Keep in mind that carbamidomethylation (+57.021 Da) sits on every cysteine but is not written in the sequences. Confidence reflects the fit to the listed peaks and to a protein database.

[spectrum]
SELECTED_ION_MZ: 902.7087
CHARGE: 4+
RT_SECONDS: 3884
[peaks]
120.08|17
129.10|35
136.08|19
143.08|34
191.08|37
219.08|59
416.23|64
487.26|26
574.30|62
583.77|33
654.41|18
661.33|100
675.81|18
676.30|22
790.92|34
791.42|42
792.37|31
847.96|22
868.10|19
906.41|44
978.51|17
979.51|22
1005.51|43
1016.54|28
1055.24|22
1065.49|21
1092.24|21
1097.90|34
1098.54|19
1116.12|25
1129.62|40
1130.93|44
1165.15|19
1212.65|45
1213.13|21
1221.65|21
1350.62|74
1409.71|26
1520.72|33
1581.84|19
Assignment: SMVEDITGLRLLEAASVSSKGLPSPYNMSSAPGSR, good, 90%
Modified residues: none; Molecular formula: C153H255N43O53S2; Calculated mass: 3606.8022 Da; Share of listed intensity explained: 65%; Bond coverage: 11 of 34; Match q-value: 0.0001; Neutral mass: 3606.806 Da; Order not fixed by the main ion series: S1-M2, V3-I6, T7-K20, G21-L22, P23-S24, P25-Y26, P32-R35
Fragment assignments: 661.33 y7+ | 1350.62 y13+ | 416.23 y4+ | 574.30 y6+ | 219.08 b2+ | 1212.65 b24-H2O++ | 906.41 y9+ | 791.42 b15-H2O++ | 1129.62 b22++ | 191.08 a2+ | 143.08 internal AA | 583.77 y11++ | 1520.72 y15+ | 792.37 y8+ | 487.26 y5+ | 676.30 y13++ M+1 | 1221.65 b24++ | 1213.13 b24-NH3++ | 136.08 imm Y | 1581.84 b15-H2O+ | 675.81 y13++ | 978.51 y29+++

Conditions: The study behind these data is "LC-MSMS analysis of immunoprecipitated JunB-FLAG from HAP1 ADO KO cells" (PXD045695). This one is from Homo sapiens. Recorded for this sample: strain: HAP1; material: cells; genotype: ADO knockout, transfected with JUNB-FLAG plasmid; health: chronic myelogenous leukemia derived cell line; treatment: non-targeting control siRNA; dose: 25 nM siRNA; medium: IMDM; extract: JUNB-FLAG immunoprecipitation (Flag-Trap), Arg-C digest. The mass spectrometer used was Orbitrap Eclipse, with HCD as the fragmentation method.